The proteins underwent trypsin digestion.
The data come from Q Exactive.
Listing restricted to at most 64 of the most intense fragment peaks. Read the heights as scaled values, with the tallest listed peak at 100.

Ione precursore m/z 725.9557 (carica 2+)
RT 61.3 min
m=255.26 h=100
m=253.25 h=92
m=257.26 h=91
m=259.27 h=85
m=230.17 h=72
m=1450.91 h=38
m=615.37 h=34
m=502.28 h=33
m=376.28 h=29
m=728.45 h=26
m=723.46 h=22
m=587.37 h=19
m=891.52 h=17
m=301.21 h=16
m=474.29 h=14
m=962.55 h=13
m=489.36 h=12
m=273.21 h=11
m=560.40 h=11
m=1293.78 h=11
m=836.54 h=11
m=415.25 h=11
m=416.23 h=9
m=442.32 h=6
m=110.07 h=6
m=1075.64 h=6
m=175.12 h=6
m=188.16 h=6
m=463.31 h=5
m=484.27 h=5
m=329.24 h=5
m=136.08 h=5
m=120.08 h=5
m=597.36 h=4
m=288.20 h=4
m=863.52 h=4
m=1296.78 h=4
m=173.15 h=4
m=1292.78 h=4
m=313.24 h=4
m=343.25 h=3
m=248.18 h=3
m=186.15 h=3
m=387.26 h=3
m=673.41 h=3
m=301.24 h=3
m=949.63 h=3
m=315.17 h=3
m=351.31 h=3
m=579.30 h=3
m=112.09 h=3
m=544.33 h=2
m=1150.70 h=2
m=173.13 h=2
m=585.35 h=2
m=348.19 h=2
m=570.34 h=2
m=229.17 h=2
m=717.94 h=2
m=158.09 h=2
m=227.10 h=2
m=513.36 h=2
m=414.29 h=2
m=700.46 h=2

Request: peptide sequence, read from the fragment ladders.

Taking the precursor at m/z 725.9557 with its charge of 2+, we get a neutral mass of 1449.897 Da.

y series, C-terminal end first, starting from the mass of water plus a proton (19.018):
y1 376.28: +357.26 = K(+229.16)
y2 489.36: +113.08 = L/I
y3 560.40: +71.04 = A
y4 723.46: +163.06 = Y
y5 836.54: +113.08 = L/I
y6 949.63: +113.09 = L/I
y8 1150.70: +201.07 = a gap that fits N + S (order open)
From: last y ion; to: whole peptide (MH+); difference: 300.20 = A with the terminal +229.16

The b series is read from the N-terminus and starts from a proton (1.007):
b1 301.21: +300.20 = A with the terminal +229.16
b2 415.25: +114.04 = N
b3 502.28: +87.03 = S
b4 615.37: +113.09 = L/I
b5 728.45: +113.08 = L/I
b6 891.52: +163.07 = Y
b7 962.55: +71.03 = A
b8 1075.64: +113.09 = L/I
Beyond the last b ion, up to the whole peptide (MH+, less water): 357.25 = K(+229.16)

Match: [TMT6plex]-ANSIIYALK[TMT6plex], calculated mass 1449.896 Da. Telling L from I takes more than these masses.

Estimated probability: 99%
Identified fragments: 136.08 = Y immonium; 230.17 = whole tag; 273.21 = a1+; 301.21 = b1+; 315.17 = int. NSI; 348.19 = int. IYA; 376.28 = y1+; 387.26 = a2+; 415.25 = b2+; 474.29 = a3+; 484.27 = b3-H2O+; 489.36 = y2+; 502.28 = b3+; 560.40 = y3+; 587.37 = a4+; 597.36 = b4-H2O+; 615.37 = b4+; 700.46 = a5+; 723.46 = y4+; 728.45 = b5+; 836.54 = y5+; 863.52 = a6+; 891.52 = b6+; 949.63 = y6+; 962.55 = b7+; 1075.64 = b8+; 1150.70 = y8+; 1450.91 = prec+